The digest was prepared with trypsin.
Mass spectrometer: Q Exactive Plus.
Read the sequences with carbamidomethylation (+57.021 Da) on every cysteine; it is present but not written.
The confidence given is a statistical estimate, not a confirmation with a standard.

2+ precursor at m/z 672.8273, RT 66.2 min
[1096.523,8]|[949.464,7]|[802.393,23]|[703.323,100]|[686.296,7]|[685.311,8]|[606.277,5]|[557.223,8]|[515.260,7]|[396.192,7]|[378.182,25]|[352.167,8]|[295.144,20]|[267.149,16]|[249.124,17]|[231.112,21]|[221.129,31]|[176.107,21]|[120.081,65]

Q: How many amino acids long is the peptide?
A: It contains 11 residues.

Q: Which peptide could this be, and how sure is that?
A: FTFFVPTENDK
Confidence: 99%

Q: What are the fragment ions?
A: 703.323 = y6+, 120.081 = Imm-F, 221.129 = a2+, 378.182 = b3-H2O+, 802.393 = y7+, 231.112 = b2-H2O+, 295.144 = int FF, 249.124 = b2+, 267.149 = int FF-CO, 352.167 = y6++, 685.311 = y6-H2O+, 557.223 = int PTEND, 1096.523 = y9+, 396.192 = b3+, 686.296 = y6-NH3+, 949.464 = y8+, 606.277 = y5+

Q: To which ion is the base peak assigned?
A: Ion: y6+. m/z: 703.323. Corresponds to the last 6 residues (PTENDK), charge 1+.

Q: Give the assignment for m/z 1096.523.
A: m/z 1096.523 is y9+: the last 9 residues (FFVPTENDK), charge 1+.

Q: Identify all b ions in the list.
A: b2 and b3.